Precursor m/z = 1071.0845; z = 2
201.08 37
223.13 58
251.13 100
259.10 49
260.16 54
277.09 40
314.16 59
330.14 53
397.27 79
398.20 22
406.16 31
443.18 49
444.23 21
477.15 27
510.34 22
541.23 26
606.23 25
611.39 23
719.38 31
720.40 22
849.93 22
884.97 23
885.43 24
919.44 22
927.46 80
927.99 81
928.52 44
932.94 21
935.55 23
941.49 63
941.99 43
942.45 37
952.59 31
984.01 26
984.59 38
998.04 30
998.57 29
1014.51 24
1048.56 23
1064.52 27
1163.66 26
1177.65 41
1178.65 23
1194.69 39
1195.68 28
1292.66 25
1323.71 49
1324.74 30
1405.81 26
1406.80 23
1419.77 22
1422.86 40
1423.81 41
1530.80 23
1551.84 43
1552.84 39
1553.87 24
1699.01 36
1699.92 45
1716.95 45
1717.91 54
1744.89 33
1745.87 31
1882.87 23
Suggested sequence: IAEEFEVELERGKTLHIK (99%)
Mods: none; Matched intensity: 48%; From protein: Pyruvate carboxylase, mitochondrial (PC, P11498); Species: Homo sapiens; Observed mass: 2140.154 Da; Order not shown by the fragments: A2-E3, R11-K13
Fragment ions: 397.27 (y3), 941.49 (b16++), 314.16 (b3), 260.16 (y2), 1323.71 (y11), 443.18 (b4), 1699.92 (y14 iso1), 1551.84 (y13), 1423.81 (y12 iso1), 1422.86 (y12), 1552.84 (y13 iso1), 1194.69 (y10), 1699.01 (y14), 1744.89 (b15), 952.59 (y8), 1745.87 (b15 iso1), 719.38 (b6), 998.04 (b17++), 1324.74 (y11 iso1), 1195.68 (y10 iso1), 1064.52 (y9-NH3), 541.23 (y9++), 1405.81 (y12-NH3), 1014.51 (y17++), 611.39 (y5), 1530.80 (b13), 935.55 (y8-NH3), 1406.80 (y12-NH3 iso1), 919.44 (a8), 398.20 (y3 iso1), 849.93 (y14++), 510.34 (y4)

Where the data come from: The sample originates from Homo sapiens. Streptavidin-agarose affinity purification of biotinylated proteins from one 15 cm dish; on-bead tryptic digestion; LC-MS/MS on LTQ Orbitrap with 45 or 60 min gradients; MaxQuant analysis. The sample: strain: HEK293A; material: cells; genotype: co-transfected NTD-RRP1B and CTD-PP1g split TurboID; treatment: biotin labeling; time: 4 h biotin labeling; extract: streptavidin affinity purification, on-bead digestion. Digestion was done with trypsin. Instrument: LTQ Orbitrap; fragmentation: HCD. MS2 resolution: low (0.5 m/z tolerance).